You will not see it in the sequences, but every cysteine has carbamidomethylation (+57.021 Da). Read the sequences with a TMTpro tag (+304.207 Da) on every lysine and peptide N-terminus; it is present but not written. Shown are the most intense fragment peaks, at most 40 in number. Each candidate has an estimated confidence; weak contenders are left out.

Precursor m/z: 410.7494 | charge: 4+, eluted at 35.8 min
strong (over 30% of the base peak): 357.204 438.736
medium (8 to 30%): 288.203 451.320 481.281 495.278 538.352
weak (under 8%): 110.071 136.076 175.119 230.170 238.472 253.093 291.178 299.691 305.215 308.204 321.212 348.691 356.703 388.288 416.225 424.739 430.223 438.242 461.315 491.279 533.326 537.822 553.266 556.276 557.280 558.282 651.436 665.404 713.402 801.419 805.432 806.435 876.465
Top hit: RHDYLLSK
Reliability: 99%
Modifications: only the fixed ones | Elemental formula: C62[13C]14H124N16[15N]4O19 | Mass error: -1.1 ppm | Share of listed intensity explained: 72% | From protein: Tryptophan 2,3-dioxygenase (Tdo2, P48776) | Location: 272-279 | Taxon: Mus musculus | Residues the ladder does not order: none
What each peak is: 451.320: y1 +K, 538.352: y2 +S, 651.436: y3 +L, 461.315: b1 +R, 299.691: b2²⁺ +H, 713.402: b3 +D, 357.204: b3²⁺, 238.472: b3³⁺, 876.465: b4 +Y, 438.736: b4²⁺, 495.278: b5²⁺ +L, 291.178: b2-NH3²⁺, 348.691: b3-NH3²⁺, 430.223: b4-NH3²⁺, 253.093: internal-HD, 110.071: imm(H), 136.076: imm(Y), 305.215: cleaved tag

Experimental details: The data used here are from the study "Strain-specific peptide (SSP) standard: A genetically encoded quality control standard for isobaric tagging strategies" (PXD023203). Species of origin: Mus musculus. Sample conditions: material: liver; mixed channels: liver from 8 mouse strains (129S1/SvImJ, A/J, C57BL/6J, CAST/EiJ, NOD/ShiLtJ, NZO/HlLtJ, PWK/PhJ, WSB/EiJ). Digested with trypsin. Recorded with HCD fragmentation (instrument: Orbitrap Eclipse).